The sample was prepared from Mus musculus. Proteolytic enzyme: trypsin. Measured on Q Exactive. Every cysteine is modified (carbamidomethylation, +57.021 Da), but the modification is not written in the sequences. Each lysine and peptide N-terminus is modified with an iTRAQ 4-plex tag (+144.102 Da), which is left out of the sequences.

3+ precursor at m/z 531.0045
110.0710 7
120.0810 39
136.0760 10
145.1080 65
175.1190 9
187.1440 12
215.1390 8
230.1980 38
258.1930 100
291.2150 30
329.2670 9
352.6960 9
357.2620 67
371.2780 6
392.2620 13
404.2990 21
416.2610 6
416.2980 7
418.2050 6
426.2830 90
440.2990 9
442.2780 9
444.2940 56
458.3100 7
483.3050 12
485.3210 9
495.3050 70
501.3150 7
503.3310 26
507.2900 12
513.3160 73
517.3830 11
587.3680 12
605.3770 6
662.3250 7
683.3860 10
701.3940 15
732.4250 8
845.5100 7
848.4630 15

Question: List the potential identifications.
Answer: IIGDSAFLLILK
Confidence: firm, 99%

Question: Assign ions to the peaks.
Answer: 291.2150 is y1, 404.2990 is y2, 517.3830 is y3, 258.1930 is b1, 371.2780 is b2, 701.3940 is b6, 848.4630 is b7, 683.3860 is b6-H2O, 230.1980 is a1, 120.0810 is immonium F, 145.1080 is tag ion